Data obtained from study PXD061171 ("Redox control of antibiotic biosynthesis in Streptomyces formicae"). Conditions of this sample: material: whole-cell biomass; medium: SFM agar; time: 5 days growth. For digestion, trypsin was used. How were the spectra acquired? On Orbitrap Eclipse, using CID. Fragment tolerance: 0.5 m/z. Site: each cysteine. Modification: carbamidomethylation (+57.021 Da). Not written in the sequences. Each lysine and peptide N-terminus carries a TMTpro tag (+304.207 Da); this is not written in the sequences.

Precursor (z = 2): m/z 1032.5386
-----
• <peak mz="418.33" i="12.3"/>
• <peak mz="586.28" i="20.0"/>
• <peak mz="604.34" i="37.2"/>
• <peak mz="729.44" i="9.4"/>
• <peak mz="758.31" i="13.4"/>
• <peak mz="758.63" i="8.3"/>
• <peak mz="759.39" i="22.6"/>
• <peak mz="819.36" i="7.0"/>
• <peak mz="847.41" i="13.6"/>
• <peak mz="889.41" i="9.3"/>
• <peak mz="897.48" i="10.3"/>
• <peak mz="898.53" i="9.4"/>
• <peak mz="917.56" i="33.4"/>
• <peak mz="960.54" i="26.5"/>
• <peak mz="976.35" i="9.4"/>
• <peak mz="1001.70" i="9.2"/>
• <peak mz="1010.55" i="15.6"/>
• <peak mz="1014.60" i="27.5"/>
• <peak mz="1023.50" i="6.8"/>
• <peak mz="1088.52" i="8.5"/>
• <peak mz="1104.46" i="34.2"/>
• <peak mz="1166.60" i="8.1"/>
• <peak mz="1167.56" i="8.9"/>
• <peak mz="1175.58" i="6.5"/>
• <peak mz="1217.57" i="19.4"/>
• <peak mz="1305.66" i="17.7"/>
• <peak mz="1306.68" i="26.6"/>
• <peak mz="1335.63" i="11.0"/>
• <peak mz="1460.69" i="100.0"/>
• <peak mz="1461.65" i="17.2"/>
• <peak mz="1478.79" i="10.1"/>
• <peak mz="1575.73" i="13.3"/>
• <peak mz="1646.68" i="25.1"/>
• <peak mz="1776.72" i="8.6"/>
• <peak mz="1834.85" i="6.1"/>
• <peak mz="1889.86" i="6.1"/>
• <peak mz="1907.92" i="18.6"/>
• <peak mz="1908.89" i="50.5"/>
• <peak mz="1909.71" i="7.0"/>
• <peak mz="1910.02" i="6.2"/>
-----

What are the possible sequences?
LADGWLGASTTTPGGAER
Reliability: very high, 99%

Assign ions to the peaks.
889.41 is y9+, 976.35 is y10+, 1104.46 is y12+, 1217.57 is y13+, 1460.69 is y15+, 1575.73 is y16+, 1646.68 is y17+, 418.33 is b1+, 604.34 is b3+, 847.41 is b5+, 960.54 is b6+, 1088.52 is b8+, 1175.58 is b9+, 1478.79 is b12+, 1889.86 is b17+, 819.36 is a5+, 586.28 is y6+ or b3-H2O+, 1023.50 is precursor-H2O++, 1461.65 is y15+ isotope

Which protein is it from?
Oxidoreductase (KY5_6677, A0A291QJS7), residues 183 to 200.

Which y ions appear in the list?
y9, y10, y12, y13, y15, y16 and y17.